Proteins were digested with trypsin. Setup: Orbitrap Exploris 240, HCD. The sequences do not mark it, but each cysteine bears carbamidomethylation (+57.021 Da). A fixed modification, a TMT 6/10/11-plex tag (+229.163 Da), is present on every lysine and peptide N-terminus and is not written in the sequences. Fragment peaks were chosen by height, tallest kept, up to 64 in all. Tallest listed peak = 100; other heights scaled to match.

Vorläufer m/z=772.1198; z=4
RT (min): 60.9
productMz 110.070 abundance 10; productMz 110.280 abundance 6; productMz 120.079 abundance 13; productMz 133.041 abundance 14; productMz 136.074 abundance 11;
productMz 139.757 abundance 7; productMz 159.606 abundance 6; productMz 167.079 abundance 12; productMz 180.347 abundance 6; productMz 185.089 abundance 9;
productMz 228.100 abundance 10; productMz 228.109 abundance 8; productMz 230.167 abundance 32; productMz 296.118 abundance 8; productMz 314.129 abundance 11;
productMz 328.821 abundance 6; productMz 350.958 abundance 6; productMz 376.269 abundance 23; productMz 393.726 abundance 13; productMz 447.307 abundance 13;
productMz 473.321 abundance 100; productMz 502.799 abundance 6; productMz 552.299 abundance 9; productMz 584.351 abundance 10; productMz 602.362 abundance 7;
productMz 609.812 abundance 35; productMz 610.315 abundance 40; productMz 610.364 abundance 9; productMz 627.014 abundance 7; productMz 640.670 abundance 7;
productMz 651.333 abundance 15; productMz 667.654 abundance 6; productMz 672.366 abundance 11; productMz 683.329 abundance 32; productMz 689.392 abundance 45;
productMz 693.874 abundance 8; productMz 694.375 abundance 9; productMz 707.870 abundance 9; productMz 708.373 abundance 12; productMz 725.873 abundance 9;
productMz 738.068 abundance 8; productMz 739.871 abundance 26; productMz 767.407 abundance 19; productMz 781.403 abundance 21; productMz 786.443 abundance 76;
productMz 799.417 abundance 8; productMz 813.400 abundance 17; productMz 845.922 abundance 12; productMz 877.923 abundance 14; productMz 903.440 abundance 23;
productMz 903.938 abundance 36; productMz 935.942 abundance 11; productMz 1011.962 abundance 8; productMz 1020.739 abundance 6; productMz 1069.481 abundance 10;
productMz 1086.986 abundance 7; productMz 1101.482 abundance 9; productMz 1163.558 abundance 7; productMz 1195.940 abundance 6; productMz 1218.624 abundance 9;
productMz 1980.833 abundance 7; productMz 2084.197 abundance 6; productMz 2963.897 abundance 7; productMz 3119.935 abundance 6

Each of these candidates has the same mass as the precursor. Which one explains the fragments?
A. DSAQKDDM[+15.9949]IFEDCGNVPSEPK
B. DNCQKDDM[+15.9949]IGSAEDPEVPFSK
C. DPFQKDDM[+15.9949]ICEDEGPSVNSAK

Choose A, DSAQKDDM[+15.9949]IFEDCGNVPSEPK. Matching b and y ions: 13 for A, 3 for B and 2 for C.

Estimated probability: 99%
Fragment matches:
120.08 → F immonium
133.04 → C(cam) immonium
167.08 → internal PS-H2O
185.09 → internal PS
230.17 → tag ion
296.12 → internal PSE-H2O
314.13 → internal PSE
376.27 → y1
393.73 → y5^2
473.32 → y2
552.30 → b6^2
584.35 → y3-H2O
602.36 → y3
609.81 → b7^2
610.32 → b7^2 iso1
672.37 → y4-NH3
683.33 → b8^2
689.39 → y4
739.87 → b9^2
786.44 → y5
813.40 → b10^2
877.92 → b11^2
1218.62 → b7